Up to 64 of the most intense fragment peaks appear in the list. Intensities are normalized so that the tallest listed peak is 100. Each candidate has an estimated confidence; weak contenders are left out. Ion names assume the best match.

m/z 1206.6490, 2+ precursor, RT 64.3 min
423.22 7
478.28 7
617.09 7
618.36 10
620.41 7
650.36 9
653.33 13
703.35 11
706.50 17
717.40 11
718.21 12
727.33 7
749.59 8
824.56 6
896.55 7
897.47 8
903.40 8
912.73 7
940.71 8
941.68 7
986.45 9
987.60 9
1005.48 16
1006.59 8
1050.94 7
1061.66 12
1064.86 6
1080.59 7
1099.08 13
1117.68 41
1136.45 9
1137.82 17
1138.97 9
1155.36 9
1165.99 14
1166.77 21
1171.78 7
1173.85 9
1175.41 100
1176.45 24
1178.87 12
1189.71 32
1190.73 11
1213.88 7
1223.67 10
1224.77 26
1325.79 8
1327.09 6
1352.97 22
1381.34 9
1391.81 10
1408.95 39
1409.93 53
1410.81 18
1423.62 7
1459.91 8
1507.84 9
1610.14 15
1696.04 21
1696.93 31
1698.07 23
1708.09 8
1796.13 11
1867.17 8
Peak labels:
1408.95  y14
1189.71  b13
1696.04  y17
706.50  y6
1005.48  y20^2+
1061.66  b11
717.40  b7
1190.73  b13 isotope
1391.81  y14-NH3
618.36  b6
1223.67  y11
987.60  b10-NH3
1507.84  y15
1171.78  b13-H2O
Rank 1: KAGM[+15.9949]TLVSTVGGASGPLYGTLFLR, high, 90%
Molecular formula: C108H178N28O32S
Calculated monoisotopic mass: 2411.2883 Da
Precursor error: -2.0 ppm
Share of listed intensity explained: 23%
Backbone bonds with an ion: 8 of 23
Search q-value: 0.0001
Neutral mass: 2411.283 Da
Residues whose order the peaks leave open: K1-M4, T5-L6, S8-T9, G12-A13, S14-Y18, G19-R24

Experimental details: The specimen is from Cutibacterium granulosum DSM 20700. The peptides result from digestion with trypsin. Spectra were acquired by CID fragmentation; the instrument was Orbitrap Fusion Lumos. Fragments were measured at unit resolution, so match them within 0.5 m/z.